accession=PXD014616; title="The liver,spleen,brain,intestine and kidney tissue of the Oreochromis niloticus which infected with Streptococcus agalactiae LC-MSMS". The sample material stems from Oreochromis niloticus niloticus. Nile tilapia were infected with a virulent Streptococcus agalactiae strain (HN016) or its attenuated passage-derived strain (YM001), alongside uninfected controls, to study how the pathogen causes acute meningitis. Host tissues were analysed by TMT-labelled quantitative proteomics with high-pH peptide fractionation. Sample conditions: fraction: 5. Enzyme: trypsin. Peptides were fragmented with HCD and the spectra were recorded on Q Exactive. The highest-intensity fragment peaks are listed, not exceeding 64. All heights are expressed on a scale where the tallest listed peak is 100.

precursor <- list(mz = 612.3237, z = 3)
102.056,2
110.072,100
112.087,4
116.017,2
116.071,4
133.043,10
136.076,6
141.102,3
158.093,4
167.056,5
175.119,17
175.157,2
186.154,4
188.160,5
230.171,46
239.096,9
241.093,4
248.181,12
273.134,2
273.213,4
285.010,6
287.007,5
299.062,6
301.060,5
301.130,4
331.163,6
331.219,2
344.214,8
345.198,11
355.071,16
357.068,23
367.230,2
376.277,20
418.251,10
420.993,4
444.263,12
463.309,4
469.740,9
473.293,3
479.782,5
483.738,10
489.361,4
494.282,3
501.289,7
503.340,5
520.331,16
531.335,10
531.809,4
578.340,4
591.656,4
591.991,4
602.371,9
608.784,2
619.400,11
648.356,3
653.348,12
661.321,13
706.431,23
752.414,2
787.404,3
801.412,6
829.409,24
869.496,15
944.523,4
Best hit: [+229.1629]-N[+0.9840]GVC[+57.0215]PAHYSVGSK[+229.1629]
ID confidence: 0.95
Alternative assignments: none found
Chemical formula: C74[13C]8H129N19[15N]2O24S
Monoisotopic mass: 1833.9449 Da
Share of listed intensity explained: 58%
Cleavages seen: 10 of 12
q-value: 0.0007
Source protein: Small ribosomal subunit protein eS19 (rps19, I3KGW5)
Residues: 102-114
Neutral mass: 1833.949 Da
Peak annotations: 110.072 [imm(H)], 133.043 [imm(C(cam))], 136.076 [imm(Y)], 230.171 [tag ion], 273.134 [int HY-CO], 301.130 [int HY], 331.163 [int SVGS], 345.198 [b_1+], 376.277 [y_1+], 463.309 [y_2+], 473.293 [a_3+], 483.738 [b_7++], 501.289 [b_3+], 520.331 [y_3+], 602.371 [y_4-NH3+], 608.784 [b_9++], 619.400 [y_4+], 661.321 [b_4+], 706.431 [y_5+], 801.412 [a_6+], 829.409 [b_6+], 869.496 [y_6+]